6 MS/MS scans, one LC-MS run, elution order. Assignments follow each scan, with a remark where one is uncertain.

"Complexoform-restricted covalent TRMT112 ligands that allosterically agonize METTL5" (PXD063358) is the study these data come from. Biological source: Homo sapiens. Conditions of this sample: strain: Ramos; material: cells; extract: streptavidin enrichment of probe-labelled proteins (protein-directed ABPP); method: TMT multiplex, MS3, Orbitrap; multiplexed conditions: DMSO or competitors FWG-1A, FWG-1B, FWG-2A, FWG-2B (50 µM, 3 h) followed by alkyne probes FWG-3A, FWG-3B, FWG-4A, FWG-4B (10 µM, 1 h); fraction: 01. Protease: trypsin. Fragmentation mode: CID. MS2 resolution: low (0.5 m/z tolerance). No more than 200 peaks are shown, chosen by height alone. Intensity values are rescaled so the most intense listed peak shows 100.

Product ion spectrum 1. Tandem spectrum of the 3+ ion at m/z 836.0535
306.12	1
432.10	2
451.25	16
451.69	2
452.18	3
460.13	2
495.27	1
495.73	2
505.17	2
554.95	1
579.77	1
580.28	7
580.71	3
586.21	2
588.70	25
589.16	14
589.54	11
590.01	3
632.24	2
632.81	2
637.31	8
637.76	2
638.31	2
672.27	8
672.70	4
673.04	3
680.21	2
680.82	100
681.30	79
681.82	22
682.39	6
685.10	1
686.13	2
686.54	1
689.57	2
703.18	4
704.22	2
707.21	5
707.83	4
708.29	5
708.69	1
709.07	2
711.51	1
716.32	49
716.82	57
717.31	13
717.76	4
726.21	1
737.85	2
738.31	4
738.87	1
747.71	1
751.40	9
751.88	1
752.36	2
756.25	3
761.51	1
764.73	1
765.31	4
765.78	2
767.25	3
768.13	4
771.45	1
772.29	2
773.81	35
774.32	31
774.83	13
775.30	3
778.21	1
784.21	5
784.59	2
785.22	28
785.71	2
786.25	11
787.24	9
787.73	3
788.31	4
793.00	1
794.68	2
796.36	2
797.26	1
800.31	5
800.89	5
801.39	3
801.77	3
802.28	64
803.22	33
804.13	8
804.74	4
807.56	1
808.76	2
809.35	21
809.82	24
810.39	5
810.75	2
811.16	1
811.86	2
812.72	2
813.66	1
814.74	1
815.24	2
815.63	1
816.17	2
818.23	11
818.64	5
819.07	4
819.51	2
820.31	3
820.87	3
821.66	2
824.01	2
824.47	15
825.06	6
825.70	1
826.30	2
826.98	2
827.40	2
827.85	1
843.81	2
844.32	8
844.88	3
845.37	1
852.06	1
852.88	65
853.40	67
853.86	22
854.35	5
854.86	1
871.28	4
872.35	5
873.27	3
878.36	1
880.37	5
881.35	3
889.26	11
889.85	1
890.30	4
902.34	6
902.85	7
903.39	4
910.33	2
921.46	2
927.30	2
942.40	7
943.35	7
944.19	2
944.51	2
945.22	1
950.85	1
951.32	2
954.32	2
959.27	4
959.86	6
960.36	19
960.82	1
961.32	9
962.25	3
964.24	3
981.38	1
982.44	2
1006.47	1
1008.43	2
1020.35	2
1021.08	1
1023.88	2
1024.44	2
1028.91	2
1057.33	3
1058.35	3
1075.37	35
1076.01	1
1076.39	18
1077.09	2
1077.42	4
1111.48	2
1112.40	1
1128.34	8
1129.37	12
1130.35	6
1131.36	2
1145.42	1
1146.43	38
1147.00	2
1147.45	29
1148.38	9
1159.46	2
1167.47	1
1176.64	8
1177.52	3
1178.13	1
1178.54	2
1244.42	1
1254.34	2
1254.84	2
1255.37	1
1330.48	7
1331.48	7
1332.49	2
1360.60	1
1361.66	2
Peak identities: y1 (451.25); y2 (580.28); y3 (637.31); y4 (751.40); y5 (880.37); y8 (1176.64); y8²⁺ (588.70); y10²⁺ (680.82); y11²⁺ (716.82); y12²⁺ (773.81); y13²⁺ (809.82); y14²⁺ (853.40); b5 (589.16); b6 (703.18); b7 (802.28); b8 (889.26); b9 (960.36); b10 (1075.37); b11 (1146.43); b13 (1330.48); b7-NH3 (785.22); b8-H2O (871.28); b9-NH3 (943.35); b11-H2O (1128.34); b11-NH3 (1129.37); y10-NH3²⁺ or y10-H2O²⁺ (672.27); b7 isotope (803.22); y5 isotope (881.35); b9-NH3 isotope (944.19); b11-NH3 isotope (1130.35); y8 isotope (1177.52); b13 isotope (1331.48)
Sequences that fit:
* TDDQENVSADAPSPAQENGEK(+304.21) [0.99]
PTMs: a TMTpro tag on K21 | Molecular formula: C95[13C]7H161N27[15N]2O44 | Theoretical neutral mass: 2505.1428 Da | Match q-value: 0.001

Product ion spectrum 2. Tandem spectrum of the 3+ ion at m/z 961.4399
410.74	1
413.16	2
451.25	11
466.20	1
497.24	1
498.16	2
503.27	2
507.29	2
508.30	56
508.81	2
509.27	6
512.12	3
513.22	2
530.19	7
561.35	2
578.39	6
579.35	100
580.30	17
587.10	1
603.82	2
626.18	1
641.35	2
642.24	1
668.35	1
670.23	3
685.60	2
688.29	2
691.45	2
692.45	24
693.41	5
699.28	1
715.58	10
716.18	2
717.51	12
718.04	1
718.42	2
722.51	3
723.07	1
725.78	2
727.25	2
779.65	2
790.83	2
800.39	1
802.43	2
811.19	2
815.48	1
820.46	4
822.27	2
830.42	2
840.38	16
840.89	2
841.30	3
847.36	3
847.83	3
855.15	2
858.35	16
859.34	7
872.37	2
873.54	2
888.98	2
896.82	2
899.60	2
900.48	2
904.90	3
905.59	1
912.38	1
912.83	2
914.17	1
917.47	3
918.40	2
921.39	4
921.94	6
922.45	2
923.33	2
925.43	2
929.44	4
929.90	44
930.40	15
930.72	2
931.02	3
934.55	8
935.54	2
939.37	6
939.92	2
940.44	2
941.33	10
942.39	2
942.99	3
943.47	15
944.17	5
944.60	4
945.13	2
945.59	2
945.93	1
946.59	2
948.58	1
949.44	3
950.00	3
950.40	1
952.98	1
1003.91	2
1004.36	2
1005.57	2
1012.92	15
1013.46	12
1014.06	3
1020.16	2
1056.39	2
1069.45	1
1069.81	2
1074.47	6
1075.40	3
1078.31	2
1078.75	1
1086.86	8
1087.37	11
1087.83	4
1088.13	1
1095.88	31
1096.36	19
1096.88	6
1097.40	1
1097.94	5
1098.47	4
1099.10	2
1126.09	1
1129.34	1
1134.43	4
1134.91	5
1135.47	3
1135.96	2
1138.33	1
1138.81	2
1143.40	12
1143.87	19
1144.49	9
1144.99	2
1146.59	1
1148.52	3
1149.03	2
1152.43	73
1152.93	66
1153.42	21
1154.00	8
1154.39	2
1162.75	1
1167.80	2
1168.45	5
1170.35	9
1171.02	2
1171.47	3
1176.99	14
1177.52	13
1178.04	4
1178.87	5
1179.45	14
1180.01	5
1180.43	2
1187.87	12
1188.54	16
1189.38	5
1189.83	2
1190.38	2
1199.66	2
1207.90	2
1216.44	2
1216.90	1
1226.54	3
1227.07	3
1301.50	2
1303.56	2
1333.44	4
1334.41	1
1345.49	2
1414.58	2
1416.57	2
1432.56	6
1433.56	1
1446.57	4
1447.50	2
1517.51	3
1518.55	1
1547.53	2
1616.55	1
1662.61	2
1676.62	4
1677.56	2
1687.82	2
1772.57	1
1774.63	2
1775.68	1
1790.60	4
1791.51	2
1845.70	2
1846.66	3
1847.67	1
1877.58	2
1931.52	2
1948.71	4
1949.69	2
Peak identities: y1 (451.25); y2 (508.30); y3 (579.35); y4 (692.45); y5 (820.46); y6 (934.55); y13²⁺ (847.36); y14²⁺ (904.90); y16²⁺ (1012.92); y19²⁺ (1148.52); y20²⁺ (1176.99); y21²⁺ (1226.54); b5 (530.19); b7 (688.29); b9 (858.35); b11 (1074.47); b13 (1303.56); b14 (1432.56); b15 (1547.53); b16 (1676.62); b17 (1790.60); b18²⁺ (939.37); b19 (1948.71); b21²⁺ (1095.88); b22²⁺ (1152.43); b23²⁺ (1187.87); y3-H2O (561.35); y6-NH3 (917.47); b4-H2O (413.16); b7-H2O (670.23); b9-H2O (840.38); b10-H2O (941.33); b18-H2O²⁺ (930.40); b22-H2O²⁺ (1143.40); b21-H2O²⁺ or b21-NH3²⁺ (1087.37); b23-H2O²⁺ or b23-NH3²⁺ (1179.45); y3 isotope (580.30); y4 isotope (693.41); b9 isotope (859.34); y6-NH3 isotope (918.40); y6 isotope (935.54); b10-H2O isotope (942.39); b11 isotope (1075.40); b14 isotope (1433.56); b16 isotope (1677.56); b17 isotope (1791.51); b19 isotope (1949.69)
Sequences that fit:
* EGDEVGTGITDDNEDENSANQIAGK(+304.21) [0.99]
PTMs: a TMTpro tag on K25 | Molecular formula: C109[13C]7H185N31[15N]2O52 | Theoretical neutral mass: 2881.3022 Da | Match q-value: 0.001

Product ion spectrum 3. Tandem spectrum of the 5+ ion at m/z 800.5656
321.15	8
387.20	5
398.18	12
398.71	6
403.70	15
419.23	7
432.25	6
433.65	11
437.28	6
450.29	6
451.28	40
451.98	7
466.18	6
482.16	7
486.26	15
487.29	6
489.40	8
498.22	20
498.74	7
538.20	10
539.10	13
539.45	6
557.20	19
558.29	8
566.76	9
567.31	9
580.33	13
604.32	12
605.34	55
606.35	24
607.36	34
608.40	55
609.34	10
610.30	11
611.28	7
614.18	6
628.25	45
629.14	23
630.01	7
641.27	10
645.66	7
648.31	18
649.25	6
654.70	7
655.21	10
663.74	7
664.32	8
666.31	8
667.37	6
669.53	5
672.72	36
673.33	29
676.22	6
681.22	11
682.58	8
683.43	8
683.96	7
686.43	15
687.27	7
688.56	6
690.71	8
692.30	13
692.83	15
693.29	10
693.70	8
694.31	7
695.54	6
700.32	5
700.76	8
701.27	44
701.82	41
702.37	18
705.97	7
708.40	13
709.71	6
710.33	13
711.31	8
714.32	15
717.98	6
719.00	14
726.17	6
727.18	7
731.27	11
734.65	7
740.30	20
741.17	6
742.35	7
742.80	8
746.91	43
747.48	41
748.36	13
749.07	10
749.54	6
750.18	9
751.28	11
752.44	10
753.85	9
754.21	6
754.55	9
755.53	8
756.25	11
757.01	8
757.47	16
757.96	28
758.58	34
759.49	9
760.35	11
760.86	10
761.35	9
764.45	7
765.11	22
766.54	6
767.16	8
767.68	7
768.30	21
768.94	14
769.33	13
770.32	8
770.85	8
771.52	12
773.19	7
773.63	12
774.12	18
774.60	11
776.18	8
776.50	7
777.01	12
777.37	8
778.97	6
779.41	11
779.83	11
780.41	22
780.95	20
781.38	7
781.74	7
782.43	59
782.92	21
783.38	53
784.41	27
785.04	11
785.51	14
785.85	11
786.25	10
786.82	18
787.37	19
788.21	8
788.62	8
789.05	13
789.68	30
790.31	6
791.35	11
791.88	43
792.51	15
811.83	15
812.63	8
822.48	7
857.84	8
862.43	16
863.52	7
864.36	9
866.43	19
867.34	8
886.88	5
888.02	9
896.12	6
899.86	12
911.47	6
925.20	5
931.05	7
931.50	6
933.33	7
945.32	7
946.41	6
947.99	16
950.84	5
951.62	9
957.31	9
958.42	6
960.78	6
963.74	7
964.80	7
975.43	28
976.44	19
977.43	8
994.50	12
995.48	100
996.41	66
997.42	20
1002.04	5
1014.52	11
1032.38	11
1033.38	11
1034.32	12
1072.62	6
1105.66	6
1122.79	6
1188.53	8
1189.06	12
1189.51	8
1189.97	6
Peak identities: y1 (451.28); y2 (580.33); y11²⁺ (701.27); b2 (419.23); b5 (648.31); b7 (866.43); b8 (995.48); b5 isotope (649.25); b7 isotope (867.34); b8 isotope (996.41)
Sequences that fit:
* (+304.21)-GGGGDM(+15.99)AEPSEAGDAPPDDGPPGELGPDGPDGPEEK(+304.21) with an M+1 precursor [0.90]
PTMs: a TMTpro tag on the N-terminus, oxidation on M6 and a TMTpro tag on K36 | Molecular formula: C154[13C]14H255N39[15N]4O67S | Theoretical neutral mass: 3996.7940 Da | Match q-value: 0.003

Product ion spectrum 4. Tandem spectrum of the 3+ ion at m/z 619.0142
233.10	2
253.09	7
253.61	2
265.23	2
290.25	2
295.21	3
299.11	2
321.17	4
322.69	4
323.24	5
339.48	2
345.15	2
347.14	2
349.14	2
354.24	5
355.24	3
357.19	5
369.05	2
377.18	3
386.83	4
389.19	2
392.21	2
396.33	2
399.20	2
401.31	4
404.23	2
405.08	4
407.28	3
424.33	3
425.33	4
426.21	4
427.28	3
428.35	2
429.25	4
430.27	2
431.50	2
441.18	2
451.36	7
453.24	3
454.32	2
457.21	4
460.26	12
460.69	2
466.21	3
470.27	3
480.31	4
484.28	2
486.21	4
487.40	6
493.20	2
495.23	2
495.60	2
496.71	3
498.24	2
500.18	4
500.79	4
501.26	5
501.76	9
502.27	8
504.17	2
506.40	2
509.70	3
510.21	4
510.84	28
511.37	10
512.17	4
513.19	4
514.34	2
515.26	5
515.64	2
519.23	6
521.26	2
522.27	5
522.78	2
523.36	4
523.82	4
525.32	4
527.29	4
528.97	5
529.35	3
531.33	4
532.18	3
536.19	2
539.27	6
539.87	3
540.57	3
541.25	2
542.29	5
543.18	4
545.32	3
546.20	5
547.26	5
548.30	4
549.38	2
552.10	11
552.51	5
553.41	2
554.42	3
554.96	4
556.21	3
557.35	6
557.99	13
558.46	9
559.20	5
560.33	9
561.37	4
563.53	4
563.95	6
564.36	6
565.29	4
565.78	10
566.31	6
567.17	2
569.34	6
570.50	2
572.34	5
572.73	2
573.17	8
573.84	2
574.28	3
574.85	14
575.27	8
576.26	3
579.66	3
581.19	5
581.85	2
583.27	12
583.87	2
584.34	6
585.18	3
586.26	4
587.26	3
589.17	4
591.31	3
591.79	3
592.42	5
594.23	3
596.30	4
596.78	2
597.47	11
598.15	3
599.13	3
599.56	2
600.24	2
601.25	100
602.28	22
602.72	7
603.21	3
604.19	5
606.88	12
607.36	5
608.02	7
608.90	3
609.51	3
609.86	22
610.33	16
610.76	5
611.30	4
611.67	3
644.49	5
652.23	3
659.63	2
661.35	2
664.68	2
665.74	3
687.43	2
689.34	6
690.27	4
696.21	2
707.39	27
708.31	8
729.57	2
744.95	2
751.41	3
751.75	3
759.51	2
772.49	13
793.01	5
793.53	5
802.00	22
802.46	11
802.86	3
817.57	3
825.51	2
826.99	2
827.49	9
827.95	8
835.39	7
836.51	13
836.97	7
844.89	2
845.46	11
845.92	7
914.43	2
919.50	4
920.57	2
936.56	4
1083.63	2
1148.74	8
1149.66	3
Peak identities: y3 (354.24); y5 (610.33); y6 (707.39); y7 (835.39); y8 (936.56); b3 (644.49); b4 (772.49); b6²⁺ (510.84); b7 (1148.74); b7²⁺ (574.85); b11²⁺ (802.00); b12²⁺ (845.46); b6-H2O²⁺ (501.76); b12-H2O²⁺ (836.51); y6 isotope (708.31); b7 isotope (1149.66)
Sequences that fit:
* (+304.21)-LLLQFTQPQQTSF [0.90]
PTMs: a TMTpro tag on the N-terminus | Molecular formula: C80[13C]7H136N18[15N]2O24 | Theoretical neutral mass: 1854.0212 Da | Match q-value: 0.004

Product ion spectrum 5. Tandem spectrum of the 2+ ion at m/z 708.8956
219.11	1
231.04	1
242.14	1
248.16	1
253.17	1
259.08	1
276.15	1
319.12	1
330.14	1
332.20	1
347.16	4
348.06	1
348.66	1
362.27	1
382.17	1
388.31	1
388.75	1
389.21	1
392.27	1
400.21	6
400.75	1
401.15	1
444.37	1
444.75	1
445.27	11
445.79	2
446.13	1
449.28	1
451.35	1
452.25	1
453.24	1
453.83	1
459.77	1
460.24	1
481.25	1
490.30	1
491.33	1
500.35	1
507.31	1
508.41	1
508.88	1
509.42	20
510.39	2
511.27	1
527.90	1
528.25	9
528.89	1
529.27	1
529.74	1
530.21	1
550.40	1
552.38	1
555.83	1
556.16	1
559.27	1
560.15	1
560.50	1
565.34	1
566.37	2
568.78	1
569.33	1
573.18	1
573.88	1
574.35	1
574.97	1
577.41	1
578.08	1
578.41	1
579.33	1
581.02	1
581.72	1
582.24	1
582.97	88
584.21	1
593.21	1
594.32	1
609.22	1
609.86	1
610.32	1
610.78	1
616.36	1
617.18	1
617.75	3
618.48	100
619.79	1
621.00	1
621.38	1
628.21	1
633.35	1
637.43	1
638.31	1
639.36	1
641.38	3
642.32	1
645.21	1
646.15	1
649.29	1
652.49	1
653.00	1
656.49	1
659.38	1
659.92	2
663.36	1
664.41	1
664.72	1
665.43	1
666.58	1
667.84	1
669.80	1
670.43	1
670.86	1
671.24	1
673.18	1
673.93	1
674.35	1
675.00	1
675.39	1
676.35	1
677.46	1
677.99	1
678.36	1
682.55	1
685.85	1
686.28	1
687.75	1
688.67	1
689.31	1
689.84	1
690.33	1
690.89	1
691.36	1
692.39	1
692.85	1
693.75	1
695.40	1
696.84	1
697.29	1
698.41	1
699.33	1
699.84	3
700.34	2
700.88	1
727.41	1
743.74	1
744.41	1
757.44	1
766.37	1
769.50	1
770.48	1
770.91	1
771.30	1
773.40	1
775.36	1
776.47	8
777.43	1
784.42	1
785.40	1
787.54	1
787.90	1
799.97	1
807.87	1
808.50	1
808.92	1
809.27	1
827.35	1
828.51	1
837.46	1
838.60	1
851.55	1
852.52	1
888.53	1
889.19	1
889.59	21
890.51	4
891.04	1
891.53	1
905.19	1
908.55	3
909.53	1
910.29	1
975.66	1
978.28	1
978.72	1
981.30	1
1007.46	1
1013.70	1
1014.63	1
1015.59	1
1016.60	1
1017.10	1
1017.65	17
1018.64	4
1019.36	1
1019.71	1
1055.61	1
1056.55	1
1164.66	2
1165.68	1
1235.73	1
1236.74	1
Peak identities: y3 (400.21); y4 (528.25); y5 (641.38); y8 (908.55); b2 (509.42); b5 (776.47); b6 (889.59); b7 (1017.65); b8 (1164.66); p-H2O²⁺ (699.84); b2 isotope (510.39); y5 isotope (642.32); b5 isotope (777.43); y8 isotope (909.53); b7 isotope (1018.64); b8 isotope (1165.68)
Sequences that fit:
* (+304.21)-GFGPLLQFAY [0.99]
PTMs: a TMTpro tag on the N-terminus | Molecular formula: C64[13C]7H102N12[15N]2O16 | Theoretical neutral mass: 1415.7774 Da | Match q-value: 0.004

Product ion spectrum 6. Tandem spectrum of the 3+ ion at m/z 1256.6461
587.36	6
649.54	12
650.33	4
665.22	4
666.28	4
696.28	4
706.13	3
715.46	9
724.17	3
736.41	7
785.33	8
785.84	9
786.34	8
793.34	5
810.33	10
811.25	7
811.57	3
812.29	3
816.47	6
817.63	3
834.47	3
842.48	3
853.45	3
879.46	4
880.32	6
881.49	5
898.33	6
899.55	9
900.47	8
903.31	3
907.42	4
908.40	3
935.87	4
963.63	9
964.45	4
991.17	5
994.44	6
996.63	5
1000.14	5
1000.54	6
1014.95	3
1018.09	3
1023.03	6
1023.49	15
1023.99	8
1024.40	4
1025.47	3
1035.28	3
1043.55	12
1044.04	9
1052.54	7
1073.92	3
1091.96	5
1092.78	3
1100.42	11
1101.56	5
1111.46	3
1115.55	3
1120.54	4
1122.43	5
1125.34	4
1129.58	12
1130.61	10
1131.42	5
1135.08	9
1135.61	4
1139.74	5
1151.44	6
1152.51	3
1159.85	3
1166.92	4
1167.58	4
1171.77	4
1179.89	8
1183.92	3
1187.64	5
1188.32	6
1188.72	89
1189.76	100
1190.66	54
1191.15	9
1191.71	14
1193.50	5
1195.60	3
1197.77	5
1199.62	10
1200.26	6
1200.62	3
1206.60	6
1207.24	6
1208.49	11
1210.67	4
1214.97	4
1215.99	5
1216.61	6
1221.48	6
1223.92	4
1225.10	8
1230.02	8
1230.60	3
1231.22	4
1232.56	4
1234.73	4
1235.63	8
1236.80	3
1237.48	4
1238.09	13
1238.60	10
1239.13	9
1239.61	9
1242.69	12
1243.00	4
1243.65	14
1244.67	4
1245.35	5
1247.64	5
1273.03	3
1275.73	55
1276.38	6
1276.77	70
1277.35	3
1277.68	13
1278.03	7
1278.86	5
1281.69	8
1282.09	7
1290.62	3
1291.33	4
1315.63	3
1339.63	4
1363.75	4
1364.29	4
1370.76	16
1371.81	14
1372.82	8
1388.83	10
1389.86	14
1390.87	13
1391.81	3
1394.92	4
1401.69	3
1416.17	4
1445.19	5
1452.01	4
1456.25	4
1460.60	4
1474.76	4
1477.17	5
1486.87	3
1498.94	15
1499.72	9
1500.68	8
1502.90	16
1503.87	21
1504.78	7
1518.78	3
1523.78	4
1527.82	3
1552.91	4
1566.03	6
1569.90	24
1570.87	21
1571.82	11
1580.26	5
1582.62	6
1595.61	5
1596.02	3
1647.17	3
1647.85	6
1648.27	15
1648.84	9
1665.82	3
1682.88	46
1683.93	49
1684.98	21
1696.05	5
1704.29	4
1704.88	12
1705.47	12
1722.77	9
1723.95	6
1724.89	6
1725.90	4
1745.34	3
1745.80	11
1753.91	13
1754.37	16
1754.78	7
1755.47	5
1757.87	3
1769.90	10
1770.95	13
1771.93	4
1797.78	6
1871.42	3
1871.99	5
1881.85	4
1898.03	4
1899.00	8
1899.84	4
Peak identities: y5 (587.36); y6 (715.46); y7 (816.47); y8 (963.63); y10 (1188.72); y11 (1275.73); y12 (1388.83); y13 (1502.90); y19²⁺ (1100.42); y21²⁺ (1199.62); b4 (649.54); b5 (736.41); b6 (899.55); b7 (1000.54); b8 (1129.58); b9 (1242.69); b10 (1370.76); b11 (1498.94); b12 (1569.90); b13 (1682.88); b14 (1769.90); b15 (1899.00); b16²⁺ (1023.49); b29²⁺ (1753.91); y7 isotope (817.63); y8 isotope (964.45); b8 isotope (1130.61); b12 isotope (1570.87); b13 isotope (1683.93); b15 isotope (1899.84)
Sequences that fit:
* (+304.21)-SGSISYTELQQALSQ(+0.98)M(+15.99)GYNLSPQFTQLLVSR [0.30]
* (+304.21)-SGSISYTELQQALSQM(+15.99)GYN(+0.98)LSPQFTQLLVSR [0.25]
* (+304.21)-SGSISYTELQQ(+0.98)ALSQM(+15.99)GYNLSPQFTQLLVSR [0.20]
* (+304.21)-SGSISYTELQ(+0.98)QALSQM(+15.99)GYNLSPQFTQLLVSR [0.05]